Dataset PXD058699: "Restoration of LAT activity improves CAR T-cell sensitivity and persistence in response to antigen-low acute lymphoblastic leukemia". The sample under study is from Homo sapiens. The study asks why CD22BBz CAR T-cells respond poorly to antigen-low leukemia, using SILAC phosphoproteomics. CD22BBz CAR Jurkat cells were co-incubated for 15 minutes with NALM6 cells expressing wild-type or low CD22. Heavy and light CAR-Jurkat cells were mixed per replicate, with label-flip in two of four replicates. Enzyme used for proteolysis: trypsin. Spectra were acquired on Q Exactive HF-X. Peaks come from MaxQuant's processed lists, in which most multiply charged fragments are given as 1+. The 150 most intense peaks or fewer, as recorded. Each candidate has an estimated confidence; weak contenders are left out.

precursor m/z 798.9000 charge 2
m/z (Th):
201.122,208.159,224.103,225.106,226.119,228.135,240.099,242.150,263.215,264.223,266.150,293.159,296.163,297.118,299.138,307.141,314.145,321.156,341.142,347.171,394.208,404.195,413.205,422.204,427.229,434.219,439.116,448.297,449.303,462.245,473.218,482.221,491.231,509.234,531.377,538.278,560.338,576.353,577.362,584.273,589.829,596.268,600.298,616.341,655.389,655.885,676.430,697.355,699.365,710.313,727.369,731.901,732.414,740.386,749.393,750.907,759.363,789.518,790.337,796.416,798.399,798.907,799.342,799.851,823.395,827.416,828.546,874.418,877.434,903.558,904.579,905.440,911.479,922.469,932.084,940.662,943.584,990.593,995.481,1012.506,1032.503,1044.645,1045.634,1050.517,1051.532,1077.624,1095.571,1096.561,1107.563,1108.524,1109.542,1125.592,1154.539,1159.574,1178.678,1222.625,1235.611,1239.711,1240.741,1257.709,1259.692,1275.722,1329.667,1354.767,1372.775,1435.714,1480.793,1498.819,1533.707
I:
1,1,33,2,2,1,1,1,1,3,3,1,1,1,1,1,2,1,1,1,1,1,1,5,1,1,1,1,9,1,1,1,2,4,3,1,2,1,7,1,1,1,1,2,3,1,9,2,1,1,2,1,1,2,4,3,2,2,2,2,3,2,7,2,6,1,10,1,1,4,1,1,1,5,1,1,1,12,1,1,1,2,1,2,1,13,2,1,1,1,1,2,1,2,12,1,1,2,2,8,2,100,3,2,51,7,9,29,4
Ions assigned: 264.22 -> y2 +IK[Label:2H(4)] | 449.30 -> y4 +GQ | 577.36 -> y5 +Q | 676.43 -> y6 +V | 789.52 -> y7 +I | 903.56 -> y8 +N | 990.59 -> y9 +S | 1077.62 -> y10 +S | 1178.68 -> y11 +T | 1275.72 -> y12 +P | 1372.78 -> y13 +P | 560.34 -> y5-NH3 | 1257.71 -> y12-H2O | 1354.77 -> y13-H2O | 224.10 -> b3-H3PO4 | 321.16 -> b4-H3PO4 | 422.20 -> b5-H3PO4 | 509.23 -> b6-H3PO4 | 596.27 -> b7-H3PO4 | 710.31 -> b8-H3PO4 | 823.40 -> b9-H3PO4 | 922.47 -> b10-H3PO4 | 1050.52 -> b11-H3PO4 | 1235.61 -> b13-H3PO4 | 798.91 -> parent++ | 228.14 -> int NI | 242.15 -> int QI | 296.16 -> int PPT | 314.15 -> int QGQ | 427.23 -> int QGQI | 584.27 -> int PPTSSN | 600.30 -> int PTSSNI | 225.11 -> b3-H3PO4 isotope
Shortlist: {"GS[Phospho]PPTSSNIVQGQIK[Label:2H(4)]": "confident"}
Molecular formula: C64H106[2H]4N19O26P
Explained intensity: 65%
Bond coverage: 11 of 14
From protein: WD repeat-containing protein 7 (WDR7, Q9Y4E6)
Residues: 934-948
Organism: Homo sapiens
Precursor neutral mass: 1595.785 Da
Order not shown by the fragments: G1-S2, G12-Q13, I14-K15